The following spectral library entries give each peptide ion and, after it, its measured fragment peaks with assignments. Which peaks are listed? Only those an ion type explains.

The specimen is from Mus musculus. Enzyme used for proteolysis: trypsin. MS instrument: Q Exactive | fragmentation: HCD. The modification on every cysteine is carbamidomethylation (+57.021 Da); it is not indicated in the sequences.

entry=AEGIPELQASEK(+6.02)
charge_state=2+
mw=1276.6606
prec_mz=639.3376
mz[101.071]=36 <imm(Q)>,
mz[102.056]=25 <imm(E)>,
mz[173.091]=151 <a2+>,
mz[201.086]=399 <b2+>,
mz[258.107]=772 <b3+>,
mz[343.197]=363 <a4+>,
mz[369.205]=24 <y3+>,
mz[371.193]=28 <b4+>,
mz[440.243]=69 <y4+>,
mz[454.244]=255 <y8++>,
mz[568.302]=25 <y5+>,
mz[681.385]=116 <y6+>,
mz[907.480]=999 <y8+>
$$$$
Probability correct: 99%